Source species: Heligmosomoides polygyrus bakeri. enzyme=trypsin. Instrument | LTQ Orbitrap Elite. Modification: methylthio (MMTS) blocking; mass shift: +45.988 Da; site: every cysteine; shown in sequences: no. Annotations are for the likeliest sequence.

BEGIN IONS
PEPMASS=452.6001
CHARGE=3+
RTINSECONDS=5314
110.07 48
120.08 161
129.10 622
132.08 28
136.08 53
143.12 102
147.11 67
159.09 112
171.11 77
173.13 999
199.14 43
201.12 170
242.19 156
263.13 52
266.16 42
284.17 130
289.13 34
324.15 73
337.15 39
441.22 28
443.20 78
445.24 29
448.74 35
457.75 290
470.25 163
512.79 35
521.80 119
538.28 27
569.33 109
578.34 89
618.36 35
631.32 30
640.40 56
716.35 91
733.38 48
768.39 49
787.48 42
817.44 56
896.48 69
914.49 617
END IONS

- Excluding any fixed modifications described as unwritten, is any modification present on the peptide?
  Nope.

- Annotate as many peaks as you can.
  a2 at 173.13 | y1-H2O at 129.10 | y7 at 914.49 | y7++ at 457.75 | b2 at 201.12 | y3 at 470.25 | imm F at 120.08 | int LK at 242.19 | y2 at 284.17 | y8++ at 521.80 | imm W at 159.09 | y9++ at 578.34 | int WH at 324.15 | y7-H2O at 896.48 | y1 at 147.11 | y6 at 817.44 | b6 at 640.40 | int PTFVWH at 768.39 | imm H at 110.07 | y2-H2O at 266.16 | b7 at 787.48 | y7-H2O++ at 448.74 | y8-H2O++ at 512.79 | int PTFVW at 631.32

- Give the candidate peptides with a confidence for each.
  SILKPTFVWHK [confident]

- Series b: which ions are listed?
  b2, b6 and b7.

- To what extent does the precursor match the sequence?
  From the calculated m/z, 452.5993, an error of +1.7 ppm follows.

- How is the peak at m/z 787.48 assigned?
  At m/z 787.48: b7, corresponding to the first 7 residues (SILKPTF), charge 1+.

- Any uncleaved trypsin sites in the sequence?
  Zero.